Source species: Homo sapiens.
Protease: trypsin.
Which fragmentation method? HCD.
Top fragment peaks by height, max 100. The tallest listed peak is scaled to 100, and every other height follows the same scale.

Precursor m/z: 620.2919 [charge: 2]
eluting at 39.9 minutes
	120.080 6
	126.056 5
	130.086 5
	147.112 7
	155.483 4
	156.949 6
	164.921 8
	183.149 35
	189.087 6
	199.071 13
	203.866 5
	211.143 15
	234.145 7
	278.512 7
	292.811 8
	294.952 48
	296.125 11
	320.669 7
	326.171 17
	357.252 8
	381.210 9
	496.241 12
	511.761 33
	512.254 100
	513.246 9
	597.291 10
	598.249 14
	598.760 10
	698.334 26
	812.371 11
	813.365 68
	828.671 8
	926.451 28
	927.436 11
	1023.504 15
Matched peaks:
  147.112 y1
  234.145 y2
  381.210 y3
  496.241 y4
  597.291 y5
  698.334 y6
  813.365 y7
  926.451 y8
  1023.504 y9
  512.254 y9++
  130.086 y1-NH3
  199.071 b2-H2O
  296.125 b3-H2O
  189.087 a2
  183.149 int PL-CO
  211.143 int PL
  326.171 int PLD
  120.080 immonium F
Interpretation: ESPLDTTN(deam)FSK (secure)
Mods: deamidation on N8
Molecular formula: C53H82N12O22
Theoretical neutral mass: 1238.5667 Da
Mass error: +2.1 ppm
Matched intensity: 66%
Source protein: DNA polymerase iota (POLI, Q9UNA4)
Location: 501-511
Measured neutral mass: 1238.569 Da
Residues whose order the peaks leave open: E1-S2